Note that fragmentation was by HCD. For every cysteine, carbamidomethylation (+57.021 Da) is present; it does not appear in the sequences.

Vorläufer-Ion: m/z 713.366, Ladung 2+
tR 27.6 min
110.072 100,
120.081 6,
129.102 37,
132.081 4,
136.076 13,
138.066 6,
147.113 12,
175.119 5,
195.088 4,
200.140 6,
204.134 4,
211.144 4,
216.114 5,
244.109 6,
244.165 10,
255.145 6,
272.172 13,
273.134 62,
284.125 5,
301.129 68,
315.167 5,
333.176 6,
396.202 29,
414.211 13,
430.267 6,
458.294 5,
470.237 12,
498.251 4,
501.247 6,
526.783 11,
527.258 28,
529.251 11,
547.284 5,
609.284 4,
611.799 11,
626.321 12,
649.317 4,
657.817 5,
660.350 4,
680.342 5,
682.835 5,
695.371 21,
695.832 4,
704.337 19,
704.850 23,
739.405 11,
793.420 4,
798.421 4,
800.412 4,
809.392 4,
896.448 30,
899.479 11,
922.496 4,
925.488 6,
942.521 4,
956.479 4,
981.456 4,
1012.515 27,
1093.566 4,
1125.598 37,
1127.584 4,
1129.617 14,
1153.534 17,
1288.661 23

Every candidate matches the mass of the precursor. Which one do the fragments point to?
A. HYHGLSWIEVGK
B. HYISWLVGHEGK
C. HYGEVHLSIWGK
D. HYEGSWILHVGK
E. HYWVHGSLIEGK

Final answer: B, HYISWLVGHEGK. Matching b and y ions: 6 for A, 19 for B, 6 for C, 6 for D and 9 for E.

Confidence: very strong, 99%
Assigned peaks: 147.113 y_1, 204.134 y_2, 333.176 y_3, 470.237 y_4, 527.258 y_5, 626.321 y_6, 739.405 y_7, 925.488 y_8, 1012.515 y_9, 1125.598 y_10, 1288.661 y_11, 301.129 b_2, 414.211 b_3, 501.247 b_4, 800.412 b_6, 899.479 b_7, 1093.566 b_9, 547.284 b_9^2+, 611.799 b_10^2+, 129.102 y_1-18, 315.167 y_3-18, 498.251 y_9-17^2+, 396.202 b_3-18, 273.134 a_2, 704.850 prec-17^2+, 195.088 int. GH, 110.072 H immonium, 136.076 Y immonium